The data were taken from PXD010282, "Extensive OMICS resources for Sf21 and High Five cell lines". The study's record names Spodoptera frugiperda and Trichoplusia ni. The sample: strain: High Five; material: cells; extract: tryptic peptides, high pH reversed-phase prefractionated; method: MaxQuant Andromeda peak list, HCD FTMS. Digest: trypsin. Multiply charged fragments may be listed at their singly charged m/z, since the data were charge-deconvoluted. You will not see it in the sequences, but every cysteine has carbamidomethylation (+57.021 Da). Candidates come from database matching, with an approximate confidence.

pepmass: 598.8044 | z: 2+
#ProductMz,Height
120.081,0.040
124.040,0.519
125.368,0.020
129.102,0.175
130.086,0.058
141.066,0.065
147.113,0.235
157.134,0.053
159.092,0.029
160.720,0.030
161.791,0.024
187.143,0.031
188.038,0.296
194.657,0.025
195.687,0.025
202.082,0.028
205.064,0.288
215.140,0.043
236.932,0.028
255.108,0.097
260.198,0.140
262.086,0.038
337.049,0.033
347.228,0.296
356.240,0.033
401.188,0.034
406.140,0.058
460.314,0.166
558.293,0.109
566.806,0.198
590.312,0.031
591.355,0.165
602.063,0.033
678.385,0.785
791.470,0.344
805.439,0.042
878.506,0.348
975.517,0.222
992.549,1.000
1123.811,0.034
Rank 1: GM[+15.9949]NSLSMLSLK 0.99
Modified residues: oxidation on M2
Precursor error: +0.1 ppm
Bond coverage: 9 of 10
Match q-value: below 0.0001
Protein: Connectin-like (LOC113496187, A0A7E5VS15)
Protein positions: 301-311
Measured neutral mass: 1195.594 Da
Order not fixed by the main ion series: G1-M2
Peak annotations:
mz,ion
129.10,y1-H2O
130.09,y1-NH3
141.07,b2-CH4SO
147.11,y1
202.08,int NS
205.06,b2
255.11,b3-CH4SO
260.20,y2
262.09,int M[+15.9949]N
347.23,y3
406.14,b4
460.31,y4
566.81,p-CH4SO^2
591.36,y5
678.39,y6
791.47,y7
878.51,y8
975.52,y9-NH3
992.55,y9